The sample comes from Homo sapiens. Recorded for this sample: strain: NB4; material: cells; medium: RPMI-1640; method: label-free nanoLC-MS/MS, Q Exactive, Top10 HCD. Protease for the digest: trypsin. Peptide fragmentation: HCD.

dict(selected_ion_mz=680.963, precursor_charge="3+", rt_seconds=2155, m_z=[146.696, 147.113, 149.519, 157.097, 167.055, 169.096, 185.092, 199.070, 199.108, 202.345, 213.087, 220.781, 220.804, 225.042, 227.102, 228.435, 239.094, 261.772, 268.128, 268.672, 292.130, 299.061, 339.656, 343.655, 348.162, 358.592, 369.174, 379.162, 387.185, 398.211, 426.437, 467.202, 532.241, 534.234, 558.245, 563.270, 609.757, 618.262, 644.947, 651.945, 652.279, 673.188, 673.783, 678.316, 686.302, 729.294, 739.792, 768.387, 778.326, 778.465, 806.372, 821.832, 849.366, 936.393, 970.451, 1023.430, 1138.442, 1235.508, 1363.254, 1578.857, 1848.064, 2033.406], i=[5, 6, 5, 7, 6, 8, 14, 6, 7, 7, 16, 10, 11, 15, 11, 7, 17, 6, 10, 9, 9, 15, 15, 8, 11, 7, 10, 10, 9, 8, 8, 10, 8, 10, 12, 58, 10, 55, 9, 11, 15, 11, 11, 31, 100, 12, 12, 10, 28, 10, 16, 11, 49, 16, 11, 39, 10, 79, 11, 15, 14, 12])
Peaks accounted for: 147.113 y1, 157.097 a2, 185.092 b2, 213.087 internal PD, 268.128 b3-H2O, 292.130 internal YQ, 343.655 y7^2, 369.174 b4-H2O, 379.162 internal SYGA, 387.185 b4, 398.211 y4, 532.241 b5-H2O, 558.245 y5, 618.262 y12^2, 673.783 y13-NH3^2, 678.316 b6, 686.302 y7, 806.372 b7, 849.366 y8, 936.393 y9, 1023.430 y10, 1138.442 y11, 1235.508 y12
Putative IDs:
* PSTTYQQPDSSYGAC(+57.02)GGHK (prob. 0.99)
Mods: carbamidomethylation on C15; Elemental formula: C85H125N25O32S; Intensity explained: 53%; Backbone bonds with an ion: 12 of 18; Taxon: Homo sapiens